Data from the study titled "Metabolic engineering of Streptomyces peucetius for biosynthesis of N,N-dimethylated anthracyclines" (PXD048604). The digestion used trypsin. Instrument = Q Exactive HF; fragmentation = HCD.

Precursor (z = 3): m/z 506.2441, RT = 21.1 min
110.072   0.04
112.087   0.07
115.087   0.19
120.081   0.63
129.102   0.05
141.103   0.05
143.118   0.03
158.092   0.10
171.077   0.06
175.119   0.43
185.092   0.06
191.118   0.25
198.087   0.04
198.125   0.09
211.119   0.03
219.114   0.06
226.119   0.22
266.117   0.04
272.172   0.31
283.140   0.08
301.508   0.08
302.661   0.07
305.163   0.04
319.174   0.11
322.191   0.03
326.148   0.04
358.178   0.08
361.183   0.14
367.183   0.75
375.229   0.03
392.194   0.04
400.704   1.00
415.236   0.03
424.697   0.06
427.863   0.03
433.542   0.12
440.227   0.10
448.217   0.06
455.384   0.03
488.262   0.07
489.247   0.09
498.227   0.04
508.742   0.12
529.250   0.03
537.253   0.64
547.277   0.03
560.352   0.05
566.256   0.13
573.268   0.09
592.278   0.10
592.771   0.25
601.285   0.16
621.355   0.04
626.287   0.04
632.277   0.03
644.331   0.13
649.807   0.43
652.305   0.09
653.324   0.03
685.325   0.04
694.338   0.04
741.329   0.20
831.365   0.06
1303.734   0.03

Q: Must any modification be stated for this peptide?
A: Negative.

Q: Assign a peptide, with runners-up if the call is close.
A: FAPQGPADERESGR
Est. probability: 0.99

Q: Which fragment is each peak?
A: [(112.087, "imm R-NH3"), (120.081, "imm F"), (158.092, "y1-NH3"), (175.119, "y1"), (191.118, "a2"), (198.125, "int(PQ-CO)"), (219.114, "b2"), (226.119, "int(PQ)"), (283.140, "int(PQG)"), (302.661, "y5^2"), (319.174, "y3"), (358.178, "y6-H2O^2"), (367.183, "y6^2"), (424.697, "y7^2"), (433.542, "y12^3"), (448.217, "y4"), (508.742, "y9^2"), (537.253, "y10^2"), (566.256, "int(PQGPAD)"), (592.278, "y11-H2O^2"), (592.771, "y11-NH3^2"), (601.285, "y11^2"), (649.807, "y12^2"), (652.305, "b7-NH3"), (685.325, "y13^2"), (831.365, "y7-NH3")]